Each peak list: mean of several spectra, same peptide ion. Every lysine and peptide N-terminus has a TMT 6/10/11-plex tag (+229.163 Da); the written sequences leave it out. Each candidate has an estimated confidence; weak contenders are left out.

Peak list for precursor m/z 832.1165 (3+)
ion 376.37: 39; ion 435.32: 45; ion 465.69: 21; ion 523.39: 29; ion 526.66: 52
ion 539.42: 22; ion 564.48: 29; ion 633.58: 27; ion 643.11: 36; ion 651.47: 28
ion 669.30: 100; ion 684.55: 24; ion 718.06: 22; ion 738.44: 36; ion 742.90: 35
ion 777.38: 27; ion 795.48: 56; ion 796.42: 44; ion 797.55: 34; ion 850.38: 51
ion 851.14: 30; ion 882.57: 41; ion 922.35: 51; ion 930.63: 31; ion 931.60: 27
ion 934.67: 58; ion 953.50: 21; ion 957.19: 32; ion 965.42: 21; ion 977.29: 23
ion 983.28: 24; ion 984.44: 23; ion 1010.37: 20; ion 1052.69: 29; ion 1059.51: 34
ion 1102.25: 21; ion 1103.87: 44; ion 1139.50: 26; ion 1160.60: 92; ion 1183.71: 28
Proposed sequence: AAAVAALSSVLTAEQSGSSEFLR
Assignment confidence: secure, 99%
Mods: only the fixed ones; Calculated monoisotopic mass: 2493.3278 Da; Bonds covered: 13 of 22; Order taken from the database: A1-V4, L7-L11, F21-L22
Peak labels:
435.32 → y3+
564.48 → y4+
643.11 → b12++
651.47 → y5+
684.55 → b6+
738.44 → y6+
742.90 → b14++
777.38 → y7-H2O+
795.48 → y7+
850.38 → b16++
882.57 → y8+
922.35 → b18++
957.19 → b19-H2O++
977.29 → y19++
1052.69 → b10-H2O+
1139.50 → y10+
1160.60 → b22++
1183.71 → b11+

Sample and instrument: Sample from Zea mays. Fragmentation mode: CID. Fragment m/z values are accurate only to about 0.5.